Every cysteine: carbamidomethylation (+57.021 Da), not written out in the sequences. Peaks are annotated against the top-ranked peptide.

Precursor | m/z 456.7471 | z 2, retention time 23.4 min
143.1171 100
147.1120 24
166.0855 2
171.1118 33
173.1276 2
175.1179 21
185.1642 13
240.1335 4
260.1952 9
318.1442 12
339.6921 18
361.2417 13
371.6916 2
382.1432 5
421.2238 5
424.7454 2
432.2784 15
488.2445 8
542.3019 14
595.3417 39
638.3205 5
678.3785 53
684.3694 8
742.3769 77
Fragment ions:
mz,ion
143.1171,a2
147.1120,y1
171.1118,b2
260.1952,y2
318.1442,b3
339.6921,y6-CH4SO^2+
361.2417,y3
371.6916,y6^2+
382.1432,int. M[Oxidation]YA
421.2238,y7^2+
424.7454,p-CH4SO^2+
432.2784,y4
488.2445,b5-CH4SO
595.3417,y5
678.3785,y6-CH4SO
742.3769,y6
ID: AVM[Oxidation]YATLK
Conf.: 0.99
Modified residues: oxidation on M3
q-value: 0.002
Order not shown by the fragments: none

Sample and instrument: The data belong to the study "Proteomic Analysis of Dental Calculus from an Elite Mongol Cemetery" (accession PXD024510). Recorded for this sample: organism: Homo sapiens; material: dental calculus (archaeological); extract: SP3 protein extraction, trypsin digest. The peptides result from digestion with trypsin. Spectra from Q Exactive.